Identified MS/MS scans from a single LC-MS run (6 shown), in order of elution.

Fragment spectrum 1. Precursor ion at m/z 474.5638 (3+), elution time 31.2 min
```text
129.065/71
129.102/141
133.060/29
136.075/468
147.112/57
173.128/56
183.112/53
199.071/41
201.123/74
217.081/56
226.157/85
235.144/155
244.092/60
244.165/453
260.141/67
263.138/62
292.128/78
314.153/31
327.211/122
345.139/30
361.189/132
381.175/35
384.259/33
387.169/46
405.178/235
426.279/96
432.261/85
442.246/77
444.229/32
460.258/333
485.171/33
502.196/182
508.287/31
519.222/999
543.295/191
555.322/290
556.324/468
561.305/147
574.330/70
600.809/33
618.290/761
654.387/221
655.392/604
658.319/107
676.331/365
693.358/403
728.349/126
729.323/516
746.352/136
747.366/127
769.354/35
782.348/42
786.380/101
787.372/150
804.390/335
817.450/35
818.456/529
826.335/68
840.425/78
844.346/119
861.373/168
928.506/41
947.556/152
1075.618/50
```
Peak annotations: 147.112 (y1+), 244.165 (y2+), 405.178 (y3+), 519.222 (y4+), 618.290 (y5+), 746.352 (y6+), 861.373 (y7+), 260.141 (b2+), 361.189 (b3+), 460.258 (b4+), 561.305 (b5+), 676.331 (b6+), 804.390 (b7+), 129.102 (y1-H2O+), 387.169 (y3-H2O+), 502.196 (y4-NH3+), 729.323 (y6-NH3+), 844.346 (y7-NH3+), 442.246 (b4-H2O+), 543.295 (b5-H2O+), 658.319 (b6-H2O+), 786.380 (b7-H2O+), 432.261 (a4+), 173.128 (TV-CO internal), 183.112 (TV-H2O internal), 199.071 (TD-H2O internal), 201.123 (TV internal), 217.081 (TD internal), 244.092 (DQ internal), 345.139 (TDQ internal)
Interpretation: KMTVTDQVNC[+58.0055]PK, probability 90%
From protein: Apolipoprotein D (APOD, P05090)

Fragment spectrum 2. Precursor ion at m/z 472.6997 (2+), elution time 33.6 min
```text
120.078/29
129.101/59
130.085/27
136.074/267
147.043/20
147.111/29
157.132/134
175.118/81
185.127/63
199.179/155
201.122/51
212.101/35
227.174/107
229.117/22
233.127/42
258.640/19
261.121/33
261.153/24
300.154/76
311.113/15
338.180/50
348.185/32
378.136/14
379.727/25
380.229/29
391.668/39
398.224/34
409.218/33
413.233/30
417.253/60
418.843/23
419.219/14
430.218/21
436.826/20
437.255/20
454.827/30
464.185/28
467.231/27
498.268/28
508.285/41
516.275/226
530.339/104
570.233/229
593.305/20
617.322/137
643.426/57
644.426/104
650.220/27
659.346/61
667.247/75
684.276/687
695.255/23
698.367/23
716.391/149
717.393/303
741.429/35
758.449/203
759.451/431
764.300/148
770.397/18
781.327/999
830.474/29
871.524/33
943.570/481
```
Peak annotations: 175.118 (y1+), 338.180 (y2+), 409.218 (y3+), 570.233 (y4+), 684.276 (y5+), 781.327 (y6+), 261.121 (b2+), 667.247 (y5-NH3+), 764.300 (y6-NH3+), 233.127 (a2+), 464.185 (prec-NH3++), 212.101 (PN internal), 136.074 (imm Y)
Interpretation: YPNC[+58.0055]AYR, probability 90%
From protein: Ribonuclease pancreatic (RNASE1, P07998)

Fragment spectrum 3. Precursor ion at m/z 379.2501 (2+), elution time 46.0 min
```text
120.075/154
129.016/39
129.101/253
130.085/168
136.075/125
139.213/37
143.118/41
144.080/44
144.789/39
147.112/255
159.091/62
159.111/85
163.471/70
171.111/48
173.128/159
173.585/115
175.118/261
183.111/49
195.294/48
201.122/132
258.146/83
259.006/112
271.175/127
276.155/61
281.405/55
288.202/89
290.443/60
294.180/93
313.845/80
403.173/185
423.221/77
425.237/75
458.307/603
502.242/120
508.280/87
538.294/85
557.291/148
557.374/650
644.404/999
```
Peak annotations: 175.118 (y1+), 288.202 (y2+), 458.307 (y4+), 557.374 (y5+), 644.404 (y6+), 201.122 (b2+), 271.175 (y2-NH3+), 183.111 (b2-H2O+), 173.128 (a2+), 143.118 (VA-CO internal), 171.111 (VA internal)
Interpretation: LSVAVLR, probability 95%
Mods: none | From protein: Roundabout homolog 4 (ROBO4, Q8WZ75)

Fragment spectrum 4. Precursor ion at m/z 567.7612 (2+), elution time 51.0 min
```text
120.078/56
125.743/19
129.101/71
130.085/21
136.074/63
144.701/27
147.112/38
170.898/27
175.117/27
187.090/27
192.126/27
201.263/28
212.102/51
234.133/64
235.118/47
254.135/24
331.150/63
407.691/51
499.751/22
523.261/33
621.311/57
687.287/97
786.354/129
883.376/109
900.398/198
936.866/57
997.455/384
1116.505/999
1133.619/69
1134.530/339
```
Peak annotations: 175.117 (y1+), 687.287 (y5+), 786.354 (y6+), 900.398 (y7+), 997.455 (y8+), 235.118 (b2+), 883.376 (y7-NH3+), 331.150 (b3-H2O+), 120.078 (imm F)
Interpretation: HPNVFGFC[+58.0055]R, probability 90%
From protein: Histidine-rich glycoprotein (HRG, P04196)

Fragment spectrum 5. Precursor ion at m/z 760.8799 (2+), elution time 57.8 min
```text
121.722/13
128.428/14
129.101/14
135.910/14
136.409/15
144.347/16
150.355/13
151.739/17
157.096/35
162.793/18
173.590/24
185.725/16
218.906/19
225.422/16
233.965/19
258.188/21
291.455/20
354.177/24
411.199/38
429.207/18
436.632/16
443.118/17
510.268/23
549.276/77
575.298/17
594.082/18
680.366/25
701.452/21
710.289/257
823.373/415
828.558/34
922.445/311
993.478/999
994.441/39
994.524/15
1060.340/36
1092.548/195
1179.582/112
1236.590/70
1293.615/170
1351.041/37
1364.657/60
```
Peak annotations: 549.276 (y4+), 710.289 (y5+), 823.373 (y6+), 922.445 (y7+), 993.478 (y8+), 1092.548 (y9+), 1179.582 (y10+), 1236.590 (y11+), 1293.615 (y12+), 1364.657 (y13+), 157.096 (b2+), 429.207 (b6+), 411.199 (b6-H2O+), 510.268 (b7-H2O+), 680.366 (b9-H2O+), 129.101 (a2+)
Interpretation: GVAGGSVAVLC[+58.0055]PYNR, probability 90%
From protein: Polymeric immunoglobulin receptor (PIGR, P01833)

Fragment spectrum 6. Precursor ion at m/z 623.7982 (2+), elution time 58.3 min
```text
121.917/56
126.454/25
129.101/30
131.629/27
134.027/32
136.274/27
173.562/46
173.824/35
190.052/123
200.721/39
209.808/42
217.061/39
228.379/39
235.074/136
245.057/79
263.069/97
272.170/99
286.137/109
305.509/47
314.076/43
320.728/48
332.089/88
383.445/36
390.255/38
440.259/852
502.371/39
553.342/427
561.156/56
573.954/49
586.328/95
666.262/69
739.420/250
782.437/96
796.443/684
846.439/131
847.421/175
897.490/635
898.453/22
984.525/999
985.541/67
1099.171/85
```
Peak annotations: 272.170 (y2+), 440.259 (y4+), 553.342 (y5+), 739.420 (y6+), 796.443 (y7+), 897.490 (y8+), 984.525 (y9+), 263.069 (b2+), 245.057 (b2-H2O+), 332.089 (b3-H2O+), 134.027 (a1+), 235.074 (a2+)
Interpretation: C[+58.0055]TSTGWIPAPR, probability 90%
From protein: Complement factor H (CFH, P08603)

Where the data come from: Origin (species): Homo sapiens. Conditions of this sample: material: kidney matrix stone; clinical group: nephrolithiasis; extract: guanidine HCl/EDTA protein extract, tryptic digest. The peptides come from proteins digested with trypsin. Mass spectrometer: Orbitrap Fusion.